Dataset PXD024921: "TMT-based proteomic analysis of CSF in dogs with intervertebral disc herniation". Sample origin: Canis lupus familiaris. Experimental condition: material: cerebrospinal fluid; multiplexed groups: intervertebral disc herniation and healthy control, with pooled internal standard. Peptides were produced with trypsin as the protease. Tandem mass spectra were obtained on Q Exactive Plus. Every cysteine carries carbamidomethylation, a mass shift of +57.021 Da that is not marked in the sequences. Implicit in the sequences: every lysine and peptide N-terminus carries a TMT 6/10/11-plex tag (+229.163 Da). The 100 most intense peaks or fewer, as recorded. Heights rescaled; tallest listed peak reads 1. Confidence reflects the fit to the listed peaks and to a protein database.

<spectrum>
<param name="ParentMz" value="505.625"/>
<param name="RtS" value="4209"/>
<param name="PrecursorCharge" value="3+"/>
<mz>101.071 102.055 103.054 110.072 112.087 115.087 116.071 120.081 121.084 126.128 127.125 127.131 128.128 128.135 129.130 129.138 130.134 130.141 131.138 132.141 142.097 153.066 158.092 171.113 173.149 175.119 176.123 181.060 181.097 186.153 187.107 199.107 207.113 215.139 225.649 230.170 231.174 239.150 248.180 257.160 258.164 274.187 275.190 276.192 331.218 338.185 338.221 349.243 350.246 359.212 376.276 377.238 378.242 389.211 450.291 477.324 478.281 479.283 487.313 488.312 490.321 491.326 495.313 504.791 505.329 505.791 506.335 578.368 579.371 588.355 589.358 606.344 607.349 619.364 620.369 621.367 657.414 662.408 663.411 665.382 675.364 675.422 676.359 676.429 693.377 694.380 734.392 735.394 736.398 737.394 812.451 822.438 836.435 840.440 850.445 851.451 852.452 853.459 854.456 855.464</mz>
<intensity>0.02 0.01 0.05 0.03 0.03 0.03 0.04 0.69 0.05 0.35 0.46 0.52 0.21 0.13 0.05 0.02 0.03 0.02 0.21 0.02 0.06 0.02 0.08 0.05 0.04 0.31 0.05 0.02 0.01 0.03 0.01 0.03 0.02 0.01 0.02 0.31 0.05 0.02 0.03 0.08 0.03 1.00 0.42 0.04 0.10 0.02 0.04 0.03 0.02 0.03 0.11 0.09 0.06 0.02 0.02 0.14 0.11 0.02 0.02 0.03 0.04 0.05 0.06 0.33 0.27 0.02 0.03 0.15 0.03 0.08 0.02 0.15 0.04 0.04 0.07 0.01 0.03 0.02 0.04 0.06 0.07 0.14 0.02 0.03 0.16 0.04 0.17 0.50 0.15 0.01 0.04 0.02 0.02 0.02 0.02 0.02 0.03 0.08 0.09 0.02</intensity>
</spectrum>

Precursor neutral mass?
M = (m/z − 1.00728) × 3 = 1513.853 Da.

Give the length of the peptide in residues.
Length: 9 residues.

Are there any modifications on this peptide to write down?
Negative.

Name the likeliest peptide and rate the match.
- TFQSFPTTK, 0.99

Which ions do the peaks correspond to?
imm Q (101.071); imm F (120.081); imm F isotope (121.084); tag reporter (126.128); tag reporter (127.125); tag reporter (127.131); tag reporter (128.128); tag reporter (128.135); tag reporter (129.130); tag reporter (129.138); tag reporter (130.134); tag reporter (130.141); tag reporter (131.138); tag reporter isotope (132.141); intact tag (230.170); intact tag isotope (231.174); b1 (331.218); y4^2 (338.221); y1 (376.276); a2 (450.291); y2 (477.324); b2 (478.281); b2 isotope (479.283); y3 (578.368); y3 isotope (579.371); b3 (606.344); b3 isotope (607.349); y4-18 (657.414); a4 (665.382); b4-18 (675.364); y4 (675.422); y4 isotope (676.429); b4 (693.377); b4 isotope (694.380); a5 (812.451); b5-18 (822.438); b5 (840.440)